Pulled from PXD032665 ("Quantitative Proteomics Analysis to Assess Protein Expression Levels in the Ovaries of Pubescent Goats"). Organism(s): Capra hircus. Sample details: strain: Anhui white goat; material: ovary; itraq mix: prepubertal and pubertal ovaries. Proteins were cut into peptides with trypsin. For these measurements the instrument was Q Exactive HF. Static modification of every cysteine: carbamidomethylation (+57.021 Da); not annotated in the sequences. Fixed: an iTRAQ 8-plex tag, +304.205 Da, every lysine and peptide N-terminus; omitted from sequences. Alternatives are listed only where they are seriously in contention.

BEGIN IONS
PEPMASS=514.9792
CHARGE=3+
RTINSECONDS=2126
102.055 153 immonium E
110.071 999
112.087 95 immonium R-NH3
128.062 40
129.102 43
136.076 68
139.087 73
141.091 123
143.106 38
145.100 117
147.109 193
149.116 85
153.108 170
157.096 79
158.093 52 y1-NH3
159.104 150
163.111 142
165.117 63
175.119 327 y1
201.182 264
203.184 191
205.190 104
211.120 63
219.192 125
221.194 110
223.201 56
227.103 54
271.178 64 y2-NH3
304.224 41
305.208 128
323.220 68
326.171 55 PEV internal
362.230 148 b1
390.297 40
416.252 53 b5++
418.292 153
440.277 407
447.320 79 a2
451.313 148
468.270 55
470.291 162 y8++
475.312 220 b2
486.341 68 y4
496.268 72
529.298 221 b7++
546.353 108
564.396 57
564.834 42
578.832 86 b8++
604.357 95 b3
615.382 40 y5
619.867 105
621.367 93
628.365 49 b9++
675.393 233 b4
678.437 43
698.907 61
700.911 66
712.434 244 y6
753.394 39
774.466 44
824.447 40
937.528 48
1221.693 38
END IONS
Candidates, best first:
  GLEARPEVVLR (confidence 99%)
Elemental formula: C61[13C]7H119N20[15N]O19; Precursor mass error: -2.5 ppm; Share of listed intensity explained: 32%; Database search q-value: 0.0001; Residues the ladder does not order: none